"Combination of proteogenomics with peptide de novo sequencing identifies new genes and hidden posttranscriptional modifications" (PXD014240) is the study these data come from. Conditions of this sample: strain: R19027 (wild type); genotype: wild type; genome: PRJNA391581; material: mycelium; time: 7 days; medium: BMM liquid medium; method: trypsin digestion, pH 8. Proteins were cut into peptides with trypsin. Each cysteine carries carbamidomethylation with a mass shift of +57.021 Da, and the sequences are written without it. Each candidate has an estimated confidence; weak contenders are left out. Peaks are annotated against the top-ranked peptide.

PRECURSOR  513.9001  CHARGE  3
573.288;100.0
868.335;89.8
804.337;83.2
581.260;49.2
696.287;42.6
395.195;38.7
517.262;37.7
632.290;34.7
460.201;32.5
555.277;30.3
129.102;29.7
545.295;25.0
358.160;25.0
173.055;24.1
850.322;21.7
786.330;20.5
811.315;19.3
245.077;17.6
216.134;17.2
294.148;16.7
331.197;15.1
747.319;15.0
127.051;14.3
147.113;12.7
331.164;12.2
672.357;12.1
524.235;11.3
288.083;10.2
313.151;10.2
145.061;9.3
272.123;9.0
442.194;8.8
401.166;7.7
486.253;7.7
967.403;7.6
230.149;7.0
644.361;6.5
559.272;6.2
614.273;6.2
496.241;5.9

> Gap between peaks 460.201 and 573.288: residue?
Gap 113.087: leucine or isoleucine (L/I), residue mass 113.084.

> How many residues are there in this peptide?
Peptide length = 14 residues.

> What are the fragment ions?
129.102: y(1)-H2O, 145.061: internal-GD-CO, 147.113: y(1), 173.055: internal-GD, 216.134: b(2), 230.149: y(2)-CH4SO, 245.077: internal-DE, 272.123: internal-VGD, 288.083: internal-GDD, 294.148: y(2), 313.151: b(3)-H2O, 331.164: b(3), 331.197: y(3)-CH4SO, 358.160: internal-DEI, 395.195: y(3), 442.194: b(4)-H2O, 460.201: b(4), 486.253: internal-KDEI, 517.262: y(5)-CH4SO, 524.235: y(4), 545.295: a(5), 555.277: b(5)-H2O, 573.288: b(5), 581.260: y(5), 632.290: y(6)-CH4SO, 644.361: a(6), 672.357: b(6), 696.287: y(6), 747.319: y(7)-CH4SO, 804.337: y(8)-CH4SO, 811.315: y(7), 850.322: y(8)-H2O, 868.335: y(8), 967.403: y(9)

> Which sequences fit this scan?
SKDEIVGDDGETM(ox)K
Conf.: 99%

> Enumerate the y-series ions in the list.
y1, y2, y3, y4, y5, y6, y7, y8 and y9.

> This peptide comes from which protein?
Proteasome subunit alpha type (SMACR_06755, A0A8S8ZT95), residues 154 to 167.

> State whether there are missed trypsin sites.
1: after K2.

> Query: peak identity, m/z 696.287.
m/z 696.287 is identified as y(6), representing the last 6 residues (DGETMK), charge 1+.